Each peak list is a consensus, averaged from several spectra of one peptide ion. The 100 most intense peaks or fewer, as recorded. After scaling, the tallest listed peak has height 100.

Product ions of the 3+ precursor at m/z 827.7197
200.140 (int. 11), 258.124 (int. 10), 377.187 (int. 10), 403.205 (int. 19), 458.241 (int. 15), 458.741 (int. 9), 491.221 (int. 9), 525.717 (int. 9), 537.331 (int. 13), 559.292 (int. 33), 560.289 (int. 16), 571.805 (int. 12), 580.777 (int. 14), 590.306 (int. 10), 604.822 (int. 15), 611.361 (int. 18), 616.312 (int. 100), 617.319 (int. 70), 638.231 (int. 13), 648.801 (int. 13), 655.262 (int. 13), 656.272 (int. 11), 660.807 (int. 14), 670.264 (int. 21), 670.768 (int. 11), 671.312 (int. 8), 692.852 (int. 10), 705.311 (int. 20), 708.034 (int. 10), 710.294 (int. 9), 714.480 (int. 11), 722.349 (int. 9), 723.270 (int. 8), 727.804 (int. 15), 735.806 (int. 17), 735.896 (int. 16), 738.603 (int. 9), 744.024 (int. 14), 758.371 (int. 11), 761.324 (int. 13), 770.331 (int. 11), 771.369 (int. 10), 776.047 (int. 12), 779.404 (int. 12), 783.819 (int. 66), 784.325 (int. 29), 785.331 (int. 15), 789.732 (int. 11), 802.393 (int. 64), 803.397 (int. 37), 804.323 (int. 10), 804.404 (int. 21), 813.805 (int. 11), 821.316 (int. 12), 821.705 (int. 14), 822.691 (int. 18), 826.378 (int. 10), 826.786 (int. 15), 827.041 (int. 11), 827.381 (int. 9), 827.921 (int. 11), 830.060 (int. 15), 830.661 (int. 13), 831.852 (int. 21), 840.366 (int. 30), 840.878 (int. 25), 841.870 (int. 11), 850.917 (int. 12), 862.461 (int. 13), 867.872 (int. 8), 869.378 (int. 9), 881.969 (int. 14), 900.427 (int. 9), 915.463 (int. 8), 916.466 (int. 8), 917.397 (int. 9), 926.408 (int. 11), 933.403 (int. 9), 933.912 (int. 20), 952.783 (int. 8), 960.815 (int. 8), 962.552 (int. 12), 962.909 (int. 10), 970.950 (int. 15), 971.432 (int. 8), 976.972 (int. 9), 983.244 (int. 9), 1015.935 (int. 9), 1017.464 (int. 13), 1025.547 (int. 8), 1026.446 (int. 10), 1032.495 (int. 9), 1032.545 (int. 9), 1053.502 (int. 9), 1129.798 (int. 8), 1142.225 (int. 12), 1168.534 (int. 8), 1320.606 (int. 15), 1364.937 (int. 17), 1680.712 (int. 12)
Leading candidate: AWSEGHDFFDFLNLWGGVPMR, 90%
Chemical formula: C117H157N29O30S
Explained intensity: 42%
Stretches of unproven order: A1-W2, S3-F11, L12-N13, G17-V18, P19-R21
Fragment ions:
y3 +PMR	403.205
y5 +GV	559.292
y6 +G	616.312
y7 +W	802.393
y8 +L	915.463
y8²⁺	458.241
y10²⁺ +LN	571.805
b2 +AW	258.124
b11²⁺	670.264
b13²⁺ +LN	783.819
b14²⁺ +L	840.366
b15²⁺ +W	933.403
b14-NH3²⁺	831.852
precursor-H2O³⁺	821.705
y8²⁺ 13C	458.741
y5 13C	560.289
y6 13C	617.319
b11²⁺ 13C	670.768
b13²⁺ 13C	784.325
y7 13C	803.397
y7 13C2	804.404
b14²⁺ 13C	840.878
y8 13C	916.466

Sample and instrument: Taxon: Zea mays. Fragmentation | CID.